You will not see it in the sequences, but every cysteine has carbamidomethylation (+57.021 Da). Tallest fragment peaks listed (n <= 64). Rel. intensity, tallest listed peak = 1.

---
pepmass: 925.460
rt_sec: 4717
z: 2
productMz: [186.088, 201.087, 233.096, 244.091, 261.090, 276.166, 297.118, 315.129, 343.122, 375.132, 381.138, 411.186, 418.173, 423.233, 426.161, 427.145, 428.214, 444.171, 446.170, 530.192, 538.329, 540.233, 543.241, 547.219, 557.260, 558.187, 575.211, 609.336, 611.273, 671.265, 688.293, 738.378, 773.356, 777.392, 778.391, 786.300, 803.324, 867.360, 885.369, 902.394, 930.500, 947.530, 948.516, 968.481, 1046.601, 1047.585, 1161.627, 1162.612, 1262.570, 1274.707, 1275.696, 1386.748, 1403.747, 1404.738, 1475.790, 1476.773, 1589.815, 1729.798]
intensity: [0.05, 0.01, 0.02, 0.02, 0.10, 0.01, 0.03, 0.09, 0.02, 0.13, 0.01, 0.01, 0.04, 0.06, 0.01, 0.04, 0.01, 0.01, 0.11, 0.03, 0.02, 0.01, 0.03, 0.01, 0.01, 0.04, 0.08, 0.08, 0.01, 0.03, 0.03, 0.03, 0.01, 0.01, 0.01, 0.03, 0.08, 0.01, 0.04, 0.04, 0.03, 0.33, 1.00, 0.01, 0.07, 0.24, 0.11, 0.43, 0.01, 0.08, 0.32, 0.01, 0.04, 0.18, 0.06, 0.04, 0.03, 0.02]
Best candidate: MENAELDVPIQ(deam)SVFTR (almost certain, 99%)
Theoretical neutral mass: 1848.8928 Da
Neutral mass: 1848.905 Da
Fragment matches: y2 276.166 | y3 423.233 | y5 609.336 | y6 738.378 | y8 948.516 | y9 1047.585 | y10 1162.612 | y11 1275.696 | y12 1404.738 | y14 1589.815 | b2 261.090 | b3 375.132 | b4 446.170 | b5 575.211 | b6 688.293 | b7 803.324 | b8 902.394 | y8-H2O 930.500 | b5-NH3 558.187 | b6-NH3 671.265 | b7-NH3 786.300 | b8-NH3 885.369 | a2 233.096 | a4 418.173 | a5 547.219 | internal NA 186.088 | internal AE 201.087 | internal EN 244.091 | internal ENA-H2O 297.118 | internal ENA 315.129 | internal NAEL 428.214 | internal ENAE 444.171

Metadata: Derived from Homo sapiens. The sample: material: exosomes (extracellular vesicles) from AML blasts; clinical group: acute myeloid leukemia; method: LC-MS/MS, Q Exactive. Proteins were digested with trypsin. Fragmentation mode: HCD.